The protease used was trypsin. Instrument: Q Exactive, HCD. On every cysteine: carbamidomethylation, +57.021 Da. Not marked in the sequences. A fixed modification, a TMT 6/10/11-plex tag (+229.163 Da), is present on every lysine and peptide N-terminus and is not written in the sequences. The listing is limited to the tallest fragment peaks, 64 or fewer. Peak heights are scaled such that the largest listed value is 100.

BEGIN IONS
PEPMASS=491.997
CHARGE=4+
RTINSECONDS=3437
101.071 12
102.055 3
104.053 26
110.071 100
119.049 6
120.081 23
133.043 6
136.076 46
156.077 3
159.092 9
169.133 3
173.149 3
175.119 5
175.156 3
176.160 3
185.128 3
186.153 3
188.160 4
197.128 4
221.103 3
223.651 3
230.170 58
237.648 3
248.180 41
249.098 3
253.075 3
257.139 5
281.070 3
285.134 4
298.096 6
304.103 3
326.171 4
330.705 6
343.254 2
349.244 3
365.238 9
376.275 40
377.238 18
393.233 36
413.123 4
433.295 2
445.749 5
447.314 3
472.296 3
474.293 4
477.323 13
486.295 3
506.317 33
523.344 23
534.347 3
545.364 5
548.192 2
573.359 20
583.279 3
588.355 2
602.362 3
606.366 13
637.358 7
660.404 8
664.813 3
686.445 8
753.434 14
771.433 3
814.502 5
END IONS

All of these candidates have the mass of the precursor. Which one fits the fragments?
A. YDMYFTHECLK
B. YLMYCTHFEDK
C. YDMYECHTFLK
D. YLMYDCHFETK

YLMYDCHFETK, listed as D. Number of matched b and y ions: 2 for A, 6 for B, 2 for C and 10 for D.

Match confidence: secure, 99%
Interpreted peaks:
- 376.28: y1
- 477.32: y2
- 606.37: y3
- 753.43: y4
- 445.75: y5^2+
- 583.28: y7^2+
- 664.81: y8^2+
- 393.23: b1
- 506.32: b2
- 637.36: b3
- 588.36: y3-H2O
- 365.24: a1
- 257.14: int(HF-CO)
- 285.13: int(HF)
- 298.10: int(CH)
- 413.12: int(DCH)
- 102.06: E immonium
- 104.05: M immonium
- 110.07: H immonium
- 120.08: F immonium
- 133.04: C(cam) immonium
- 136.08: Y immonium
- 230.17: cleaved tag